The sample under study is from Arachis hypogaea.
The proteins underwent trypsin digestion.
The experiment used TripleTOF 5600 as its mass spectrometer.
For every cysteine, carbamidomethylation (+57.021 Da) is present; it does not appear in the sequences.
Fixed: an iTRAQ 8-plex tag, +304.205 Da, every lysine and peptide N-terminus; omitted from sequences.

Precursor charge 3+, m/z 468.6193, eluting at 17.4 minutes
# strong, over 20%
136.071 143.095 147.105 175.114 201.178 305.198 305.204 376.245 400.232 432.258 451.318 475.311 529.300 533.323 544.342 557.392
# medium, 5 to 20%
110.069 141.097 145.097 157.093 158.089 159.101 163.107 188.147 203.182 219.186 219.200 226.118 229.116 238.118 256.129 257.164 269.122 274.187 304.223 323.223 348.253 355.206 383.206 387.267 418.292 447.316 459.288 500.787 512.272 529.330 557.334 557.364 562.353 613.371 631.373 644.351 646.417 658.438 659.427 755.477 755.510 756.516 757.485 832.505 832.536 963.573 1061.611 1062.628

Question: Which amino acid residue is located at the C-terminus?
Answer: R = arginine.

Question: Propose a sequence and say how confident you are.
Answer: AVSSPTGILVR
Confidence: 0.99
Close rivals: none

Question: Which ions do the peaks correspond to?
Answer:
- 158.089: y1-NH3
- 238.118: int PTG-H2O
- 256.129: int PTG
- 257.164: y2-NH3
- 274.187: y2
- 348.253: a1
- 376.245: b1
- 387.267: y3
- 447.316: a2
- 475.311: b2
- 544.342: b3-H2O
- 557.364: y5
- 562.353: b3
- 631.373: b4-H2O
- 755.477: y7

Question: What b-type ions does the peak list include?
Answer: b1, b2 and b3.

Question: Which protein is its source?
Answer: red chlorophyll catabolite reductase (Ahy_B07g088838, A0A444YFJ2), residues 944 to 954; number of other genes with the same peptide: 1.